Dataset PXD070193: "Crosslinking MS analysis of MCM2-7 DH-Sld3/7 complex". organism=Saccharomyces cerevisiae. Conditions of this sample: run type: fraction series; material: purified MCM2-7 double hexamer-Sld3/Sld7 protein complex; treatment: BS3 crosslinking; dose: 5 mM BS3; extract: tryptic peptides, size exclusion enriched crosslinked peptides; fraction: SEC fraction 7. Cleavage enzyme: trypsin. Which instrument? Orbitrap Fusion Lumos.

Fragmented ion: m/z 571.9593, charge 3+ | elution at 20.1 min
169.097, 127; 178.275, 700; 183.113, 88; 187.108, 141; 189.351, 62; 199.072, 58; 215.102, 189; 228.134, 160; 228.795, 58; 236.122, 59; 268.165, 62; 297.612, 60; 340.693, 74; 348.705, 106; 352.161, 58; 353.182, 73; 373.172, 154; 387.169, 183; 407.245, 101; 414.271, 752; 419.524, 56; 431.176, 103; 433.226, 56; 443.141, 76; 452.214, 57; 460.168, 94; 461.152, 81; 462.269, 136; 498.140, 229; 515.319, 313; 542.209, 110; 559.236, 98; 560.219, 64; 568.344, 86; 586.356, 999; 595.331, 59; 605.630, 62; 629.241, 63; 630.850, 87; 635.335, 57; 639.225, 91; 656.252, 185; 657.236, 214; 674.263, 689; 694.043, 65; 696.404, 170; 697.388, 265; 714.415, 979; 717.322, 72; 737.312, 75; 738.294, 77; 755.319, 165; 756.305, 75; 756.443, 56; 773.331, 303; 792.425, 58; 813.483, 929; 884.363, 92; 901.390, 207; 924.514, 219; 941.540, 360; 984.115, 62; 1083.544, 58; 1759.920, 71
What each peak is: 586.356 -> y6 | 714.415 -> y7 | 813.483 -> y8 | 414.271 -> y4 | 674.263 -> b6 | 941.540 -> y9 | 515.319 -> y5 | 773.331 -> b7 | 697.388 -> y7-NH3 | 924.514 -> y9-NH3 | 657.236 -> b6-NH3 | 901.390 -> b8 | 215.102 -> b2 | 656.252 -> b6-H2O | 696.404 -> y7-H2O | 755.319 -> b7-H2O | 228.134 -> int(VQ) | 187.108 -> a2 | 462.269 -> y9-H2O^2 | 169.097 -> int(PA) | 542.209 -> b5-H2O | 348.705 -> y7-H2O^2 | 431.176 -> b4 | 407.245 -> y8^2 | 460.168 -> int(SEEN) | 884.363 -> b8-NH3 | 568.344 -> y6-H2O | 461.152 -> int(DSEE) | 756.305 -> b7-NH3 | 560.219 -> b5 | 268.165 -> int(PAV)
Candidates, best first:
1. VDSEENVQVQATPAVK, very strong
Mods: none | Molecular formula: C72H120N20O28 | Theoretical neutral mass: 1712.8581 Da | Explained intensity: 73% | Backbone bonds with an ion: 10 of 15 | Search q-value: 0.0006 | Source protein: DNA replication regulator SLD3 (SLD3, P53135) | Location: 589-604 | Measured neutral mass: 1712.856 Da